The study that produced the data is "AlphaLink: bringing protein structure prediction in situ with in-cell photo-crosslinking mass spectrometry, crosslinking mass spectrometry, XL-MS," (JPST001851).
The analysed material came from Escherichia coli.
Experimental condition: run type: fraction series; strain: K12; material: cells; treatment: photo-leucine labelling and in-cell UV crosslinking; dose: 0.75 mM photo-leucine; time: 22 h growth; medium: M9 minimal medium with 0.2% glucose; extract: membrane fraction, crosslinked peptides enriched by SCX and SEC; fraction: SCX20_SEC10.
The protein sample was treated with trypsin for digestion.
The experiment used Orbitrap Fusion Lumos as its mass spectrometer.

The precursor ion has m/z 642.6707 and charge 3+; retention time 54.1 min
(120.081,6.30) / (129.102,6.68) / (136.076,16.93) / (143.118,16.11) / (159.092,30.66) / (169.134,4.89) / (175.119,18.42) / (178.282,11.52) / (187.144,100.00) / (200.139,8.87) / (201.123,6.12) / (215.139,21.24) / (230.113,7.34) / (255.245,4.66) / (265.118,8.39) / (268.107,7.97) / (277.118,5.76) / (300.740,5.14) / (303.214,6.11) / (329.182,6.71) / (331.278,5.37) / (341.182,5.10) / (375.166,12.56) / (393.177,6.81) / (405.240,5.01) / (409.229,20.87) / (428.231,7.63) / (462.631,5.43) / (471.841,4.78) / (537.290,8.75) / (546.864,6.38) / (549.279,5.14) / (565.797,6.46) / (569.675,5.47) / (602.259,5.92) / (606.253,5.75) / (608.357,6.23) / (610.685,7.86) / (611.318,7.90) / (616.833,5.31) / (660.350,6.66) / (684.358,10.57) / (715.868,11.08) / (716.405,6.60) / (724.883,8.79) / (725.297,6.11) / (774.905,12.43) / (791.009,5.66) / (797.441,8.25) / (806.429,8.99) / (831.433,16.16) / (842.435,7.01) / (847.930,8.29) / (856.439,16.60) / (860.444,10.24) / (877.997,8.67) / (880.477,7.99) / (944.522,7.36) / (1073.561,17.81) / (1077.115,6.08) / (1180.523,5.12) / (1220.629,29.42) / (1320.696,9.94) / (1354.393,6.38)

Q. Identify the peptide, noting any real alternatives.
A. TIYTQVFEIDNGIEKR 99%

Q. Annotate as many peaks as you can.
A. {"187.144": "a2", "1220.629": "y10", "215.139": "b2", "175.119": "y1", "1073.561": "y9", "136.076": "immonium Y", "856.439": "y14^2", "831.433": "y7", "375.166": "int. YTQ-H2O", "774.905": "y13^2", "715.868": "y12-NH3^2", "537.290": "y9^2", "265.118": "int. YT", "847.930": "y14-NH3^2", "944.522": "y8", "230.113": "int. TQ", "393.177": "int. YTQ", "329.182": "int. TQV", "660.350": "y11^2", "716.405": "y6", "120.081": "immonium F", "303.214": "y2", "277.118": "int. FE"}